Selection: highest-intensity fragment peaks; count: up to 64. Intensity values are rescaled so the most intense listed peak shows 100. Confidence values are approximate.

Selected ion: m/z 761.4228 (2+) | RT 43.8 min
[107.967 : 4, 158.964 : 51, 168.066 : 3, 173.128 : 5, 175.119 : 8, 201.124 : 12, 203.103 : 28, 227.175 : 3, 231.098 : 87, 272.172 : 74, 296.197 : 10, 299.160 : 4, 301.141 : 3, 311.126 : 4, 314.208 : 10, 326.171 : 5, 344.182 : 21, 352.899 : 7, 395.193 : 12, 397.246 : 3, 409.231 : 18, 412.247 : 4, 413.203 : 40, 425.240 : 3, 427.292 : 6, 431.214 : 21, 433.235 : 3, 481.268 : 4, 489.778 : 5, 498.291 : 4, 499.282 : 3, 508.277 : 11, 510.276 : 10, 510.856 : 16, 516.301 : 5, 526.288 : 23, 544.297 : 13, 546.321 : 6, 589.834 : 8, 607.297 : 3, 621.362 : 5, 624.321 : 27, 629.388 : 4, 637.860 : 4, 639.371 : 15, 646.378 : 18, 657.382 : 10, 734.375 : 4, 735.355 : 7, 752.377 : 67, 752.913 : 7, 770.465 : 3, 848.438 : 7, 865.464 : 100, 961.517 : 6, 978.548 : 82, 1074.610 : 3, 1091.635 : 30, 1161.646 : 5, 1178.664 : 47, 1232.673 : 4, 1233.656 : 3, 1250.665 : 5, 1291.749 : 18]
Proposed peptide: TELSLLLQNTHPR
Match confidence: 0.99
Other candidates: none
Modifications: none; Molecular formula: C66H112N20O21; Theoretical neutral mass: 1520.8311 Da; Matched intensity: 87%; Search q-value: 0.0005; Taxon: Homo sapiens; Measured neutral mass: 1520.831 Da; Order not shown by the fragments: T1-E2
Annotation:
ion	m/z
int. LS-28	173.128
y1	175.119
int. LS	201.124
a2	203.103
int. LL	227.175
b2	231.098
y2	272.172
int. LSL-18	296.197
int. LSL	314.208
b3-18	326.171
b3	344.182
y3	409.231
b4-18	413.203
int. LSLL	427.292
b4	431.214
y7^2	433.235
y8-17^2	481.268
y8^2	489.778
y4	510.276
a5	516.301
b5-18	526.288
b5	544.297
y9^2	546.321
y10^2	589.834
y5-17	607.297
y5	624.321
a6	629.388
y11-17^2	637.860
b6-18	639.371
y11^2	646.378
b6	657.382
y6-18	734.375
y6-17	735.355
y6	752.377
precursor-17^2	752.913
b7	770.465
y7-17	848.438
y7	865.464
y8-17	961.517
y8	978.548
y9-17	1074.610
y9	1091.635
y10-17	1161.646
y10	1178.664
b11-18	1232.673
b11-17	1233.656
b11	1250.665
y11	1291.749

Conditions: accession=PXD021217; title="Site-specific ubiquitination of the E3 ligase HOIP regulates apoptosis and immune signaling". Sample origin: Homo sapiens. Sample details: strain: HEK293T; material: cells; extract: GST-linear TUBE pulldown, in-gel tryptic digest. enzyme=trypsin. Instrument = Q Exactive; fragmentation = HCD.